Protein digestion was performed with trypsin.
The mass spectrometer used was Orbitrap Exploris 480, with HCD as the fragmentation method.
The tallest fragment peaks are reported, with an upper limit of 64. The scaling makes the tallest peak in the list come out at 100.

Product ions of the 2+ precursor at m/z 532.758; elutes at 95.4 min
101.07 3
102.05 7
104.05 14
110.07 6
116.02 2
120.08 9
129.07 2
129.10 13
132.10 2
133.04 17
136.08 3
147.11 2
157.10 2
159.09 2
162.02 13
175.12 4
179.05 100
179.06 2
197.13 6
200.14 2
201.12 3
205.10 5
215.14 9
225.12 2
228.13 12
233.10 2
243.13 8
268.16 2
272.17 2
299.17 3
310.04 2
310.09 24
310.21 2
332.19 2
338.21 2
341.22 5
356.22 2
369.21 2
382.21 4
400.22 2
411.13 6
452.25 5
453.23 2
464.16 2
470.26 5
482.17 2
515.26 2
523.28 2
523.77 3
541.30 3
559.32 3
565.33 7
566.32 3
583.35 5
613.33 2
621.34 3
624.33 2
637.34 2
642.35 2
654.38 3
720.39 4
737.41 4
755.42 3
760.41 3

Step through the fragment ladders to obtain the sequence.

Neutral precursor mass: 1063.501 Da, from m/z 532.758 at charge 2+.

y series from the C-terminal end, starting value H2O + H+ (19.018):
y1 179.05: +160.03 = C(+57.02)
y2 310.09: +131.04 = M
y3 411.13: +101.04 = T
y4 482.17: +71.04 = A
How far from the last y ion to MH+? 582.34 = a gap of unknown composition

b ions read from the N-terminal end; the starting point is a proton (1.007):
b2 243.13: +242.12 = a gap that may be E + L/I, or K + N (this step gives no order)
b3 356.22: +113.09 = L/I
b4 470.26: +114.04 = N
b5 583.35: +113.09 = L/I
b6 654.38: +71.03 = A
b7 755.42: +101.04 = T
The last b ion falls 291.08 short of MH+ minus water, which corresponds to a gap that may be C(+57.02) + M (this step gives no order)

Putting the steps together: (242.12 Da)LNLATMC(+57.02). This is not a full sequence. Mass does not tell L from I, so L stands for either.

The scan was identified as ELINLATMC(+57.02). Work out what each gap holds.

242.12 Da is EL, whose residues add up to 242.127.
Peptide mass: 1063.504 Da (calculated).

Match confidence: 99%
Interpreted peaks: {"y1": 179.05, "y2": 310.09, "immonium C(cam)": 133.04, "immonium M": 104.05, "internal IN": 228.13, "a2": 215.14, "b2": 243.13, "a1": 102.05, "b5-H2O": 565.33, "y3": 411.13, "b5": 583.35, "internal LIN": 341.22, "b4": 470.26, "internal TM-CO": 205.10, "b4-H2O": 452.25, "b7-H2O": 737.41, "internal NLA": 299.17, "b5-NH3": 566.32, "b6": 654.38, "b7": 755.42, "y4-H2O": 464.16, "internal TM": 233.10, "b4-NH3": 453.23, "internal IN-CO": 200.14, "b3-H2O": 338.21, "b2-H2O": 225.12, "b3": 356.22, "b6-NH3": 637.34, "y4": 482.17, "internal NLAT": 400.22}